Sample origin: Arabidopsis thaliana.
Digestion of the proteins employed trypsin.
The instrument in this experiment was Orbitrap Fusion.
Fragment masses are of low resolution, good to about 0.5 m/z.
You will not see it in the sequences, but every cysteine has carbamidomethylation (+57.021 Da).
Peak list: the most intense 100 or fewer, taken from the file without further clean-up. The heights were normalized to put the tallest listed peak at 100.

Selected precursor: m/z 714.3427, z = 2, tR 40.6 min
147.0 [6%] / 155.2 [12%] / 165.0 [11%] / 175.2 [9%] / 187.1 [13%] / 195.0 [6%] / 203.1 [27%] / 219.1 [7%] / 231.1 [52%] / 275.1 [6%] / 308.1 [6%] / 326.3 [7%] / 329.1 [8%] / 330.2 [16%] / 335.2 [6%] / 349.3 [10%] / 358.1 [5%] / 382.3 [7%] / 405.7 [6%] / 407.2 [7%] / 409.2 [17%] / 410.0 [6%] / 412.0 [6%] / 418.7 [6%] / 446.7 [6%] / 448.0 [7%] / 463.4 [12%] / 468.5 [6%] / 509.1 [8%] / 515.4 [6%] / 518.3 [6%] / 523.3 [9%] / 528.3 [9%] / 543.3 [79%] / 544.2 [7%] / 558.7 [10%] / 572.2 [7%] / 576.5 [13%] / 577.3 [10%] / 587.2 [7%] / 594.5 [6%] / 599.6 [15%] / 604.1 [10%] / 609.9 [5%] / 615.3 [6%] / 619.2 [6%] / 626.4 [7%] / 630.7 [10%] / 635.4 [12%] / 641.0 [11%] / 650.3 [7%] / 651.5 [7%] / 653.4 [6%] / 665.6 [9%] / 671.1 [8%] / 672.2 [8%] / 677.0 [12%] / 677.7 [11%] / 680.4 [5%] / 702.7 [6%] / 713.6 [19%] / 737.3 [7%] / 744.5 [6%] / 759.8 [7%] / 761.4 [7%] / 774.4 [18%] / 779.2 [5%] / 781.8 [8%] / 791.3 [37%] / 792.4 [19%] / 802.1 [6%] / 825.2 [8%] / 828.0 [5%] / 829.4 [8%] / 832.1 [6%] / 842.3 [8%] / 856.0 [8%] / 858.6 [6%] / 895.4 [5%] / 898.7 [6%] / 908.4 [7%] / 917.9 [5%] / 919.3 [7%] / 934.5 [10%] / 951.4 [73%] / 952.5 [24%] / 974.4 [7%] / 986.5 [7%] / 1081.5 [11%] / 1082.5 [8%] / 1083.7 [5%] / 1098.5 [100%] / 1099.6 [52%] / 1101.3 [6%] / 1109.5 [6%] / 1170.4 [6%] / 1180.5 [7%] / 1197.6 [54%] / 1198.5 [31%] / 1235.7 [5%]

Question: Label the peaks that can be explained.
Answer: 175.2 (y1 +R); 349.3 (y3 +SS); 463.4 (y4 +N); 576.5 (y5 +L); 791.3 (y7 +NT); 951.4 (y8 +C); 1098.5 (y9 +F); 1197.6 (y10 +V); 599.6 (y10^2); 231.1 (b2 +VM); 330.2 (b3 +V); 774.4 (y7-NH3); 934.5 (y8-NH3); 1081.5 (y9-NH3); 1180.5 (y10-NH3); 619.2 (b5-H2O); 1235.7 (b11-H2O); 203.1 (a2); 792.4 (y7 M+1); 952.5 (y8 M+1); 1082.5 (y9-NH3 M+1); 1099.6 (y9 M+1); 1198.5 (y10 M+1)

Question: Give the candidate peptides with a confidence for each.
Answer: VMVFCNTLNSSR, 99%

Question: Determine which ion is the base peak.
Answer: m/z 1098.5 = y9; the last 9 residues (FCNTLNSSR), charge 1+.

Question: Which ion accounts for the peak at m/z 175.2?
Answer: Assignment for m/z 175.2: y1, i.e. the last residue (R), charge 1+.